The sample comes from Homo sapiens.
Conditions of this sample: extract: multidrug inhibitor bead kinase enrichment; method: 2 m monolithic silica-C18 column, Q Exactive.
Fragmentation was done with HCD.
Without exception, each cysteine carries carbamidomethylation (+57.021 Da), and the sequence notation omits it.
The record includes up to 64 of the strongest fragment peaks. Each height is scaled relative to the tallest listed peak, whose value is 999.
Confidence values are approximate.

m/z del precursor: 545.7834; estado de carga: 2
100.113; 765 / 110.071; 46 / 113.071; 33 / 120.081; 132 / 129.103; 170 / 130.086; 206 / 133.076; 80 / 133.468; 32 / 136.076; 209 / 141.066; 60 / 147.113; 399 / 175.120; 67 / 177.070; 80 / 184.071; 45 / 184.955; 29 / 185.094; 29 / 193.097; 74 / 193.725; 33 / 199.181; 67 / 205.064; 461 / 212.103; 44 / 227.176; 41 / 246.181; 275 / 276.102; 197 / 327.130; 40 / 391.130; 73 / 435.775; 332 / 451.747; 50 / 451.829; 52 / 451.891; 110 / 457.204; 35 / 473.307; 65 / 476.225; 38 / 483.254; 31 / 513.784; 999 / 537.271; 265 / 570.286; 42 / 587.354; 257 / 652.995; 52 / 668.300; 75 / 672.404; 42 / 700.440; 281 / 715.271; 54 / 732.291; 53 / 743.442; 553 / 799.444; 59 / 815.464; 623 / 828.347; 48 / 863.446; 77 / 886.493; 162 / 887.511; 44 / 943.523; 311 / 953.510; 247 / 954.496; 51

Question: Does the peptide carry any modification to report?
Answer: Yes (oxidation on M1).

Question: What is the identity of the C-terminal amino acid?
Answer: K = lysine.

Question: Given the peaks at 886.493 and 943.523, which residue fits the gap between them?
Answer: Spacing 57.030 -> glycine (G), residue mass 57.021.

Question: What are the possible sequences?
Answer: M(ox)GADLNNIVK (prob. 99%)

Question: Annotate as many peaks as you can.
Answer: y1-18 (129.103) | y1-17 (130.086) | b2-64 (141.066) | y1 (147.113) | a2 (177.070) | b2 (205.064) | b3-64 (212.103) | y2 (246.181) | b3 (276.102) | b4-64 (327.130) | b4 (391.130) | internal DLNN (457.204) | y4 (473.307) | p-64^2 (513.784) | p-17^2 (537.271) | y5 (587.354) | b7-64 (668.300) | y6 (700.440) | b7-17 (715.271) | b7 (732.291) | y7 (815.464) | b8-17 (828.347) | y8 (886.493) | y9 (943.523)

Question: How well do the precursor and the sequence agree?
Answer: The error is +3.1 ppm, given a calculated m/z of 545.7817.

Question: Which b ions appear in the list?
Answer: b2, b3, b4 and b7.

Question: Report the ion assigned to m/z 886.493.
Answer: It is y8 at m/z 886.493: the last 8 residues (ADLNNIVK), charge 1+.

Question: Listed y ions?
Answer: y1, y2, y4, y5, y6, y7, y8 and y9.